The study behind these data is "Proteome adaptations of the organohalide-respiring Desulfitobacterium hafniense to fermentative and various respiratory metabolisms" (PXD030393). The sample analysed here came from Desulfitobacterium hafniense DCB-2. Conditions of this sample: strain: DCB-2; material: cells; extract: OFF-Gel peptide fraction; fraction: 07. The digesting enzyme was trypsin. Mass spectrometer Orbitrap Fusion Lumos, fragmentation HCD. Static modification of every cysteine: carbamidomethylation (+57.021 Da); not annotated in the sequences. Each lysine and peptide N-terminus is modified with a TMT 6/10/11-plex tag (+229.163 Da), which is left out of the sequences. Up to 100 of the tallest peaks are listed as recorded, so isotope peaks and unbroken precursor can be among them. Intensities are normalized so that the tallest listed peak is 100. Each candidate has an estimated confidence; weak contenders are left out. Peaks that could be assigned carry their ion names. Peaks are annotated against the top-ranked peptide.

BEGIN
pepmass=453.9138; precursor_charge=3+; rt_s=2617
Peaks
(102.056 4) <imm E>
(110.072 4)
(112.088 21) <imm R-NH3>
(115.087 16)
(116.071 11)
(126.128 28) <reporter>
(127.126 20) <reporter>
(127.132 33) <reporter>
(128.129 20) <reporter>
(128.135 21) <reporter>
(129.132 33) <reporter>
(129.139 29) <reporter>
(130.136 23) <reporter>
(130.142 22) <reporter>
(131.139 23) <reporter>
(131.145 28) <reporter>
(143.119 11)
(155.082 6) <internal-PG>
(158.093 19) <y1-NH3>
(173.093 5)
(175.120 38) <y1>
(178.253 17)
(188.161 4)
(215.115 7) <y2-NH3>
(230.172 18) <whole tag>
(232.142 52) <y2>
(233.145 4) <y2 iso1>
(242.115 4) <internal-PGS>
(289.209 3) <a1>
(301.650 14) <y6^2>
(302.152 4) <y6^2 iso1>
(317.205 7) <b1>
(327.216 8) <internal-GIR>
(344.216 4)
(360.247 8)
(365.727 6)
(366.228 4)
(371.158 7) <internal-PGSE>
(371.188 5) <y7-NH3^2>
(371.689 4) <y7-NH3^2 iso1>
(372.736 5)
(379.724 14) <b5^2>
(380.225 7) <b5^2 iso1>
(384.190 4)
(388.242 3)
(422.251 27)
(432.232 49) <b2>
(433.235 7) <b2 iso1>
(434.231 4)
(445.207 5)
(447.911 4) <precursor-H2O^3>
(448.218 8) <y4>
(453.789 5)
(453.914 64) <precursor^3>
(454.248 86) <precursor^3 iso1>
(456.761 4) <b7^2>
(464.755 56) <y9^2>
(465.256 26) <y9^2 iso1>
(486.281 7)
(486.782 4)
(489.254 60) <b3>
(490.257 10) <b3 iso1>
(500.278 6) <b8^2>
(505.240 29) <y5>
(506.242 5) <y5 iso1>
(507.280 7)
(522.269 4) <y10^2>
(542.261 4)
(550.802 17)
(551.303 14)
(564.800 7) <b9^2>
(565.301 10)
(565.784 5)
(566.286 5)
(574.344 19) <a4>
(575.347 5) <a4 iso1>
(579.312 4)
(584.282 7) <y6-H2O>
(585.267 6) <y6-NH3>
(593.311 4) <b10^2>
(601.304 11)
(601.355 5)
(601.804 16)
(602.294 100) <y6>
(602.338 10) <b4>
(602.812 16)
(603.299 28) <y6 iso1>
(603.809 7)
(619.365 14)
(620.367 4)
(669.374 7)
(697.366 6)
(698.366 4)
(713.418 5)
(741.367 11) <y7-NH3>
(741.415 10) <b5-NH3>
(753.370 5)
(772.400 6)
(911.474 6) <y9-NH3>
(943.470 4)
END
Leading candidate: SDGIRPGSEGR - secure, 99%
Molecular formula: C52[13C]4H95N18[15N]O20 | Monoisotopic mass: 1358.7105 Da | Bond coverage: 10 of 10 | Taxon: Desulfitobacterium hafniense | Precursor neutral mass: 1358.720 Da | Termini: one end was not made by the enzyme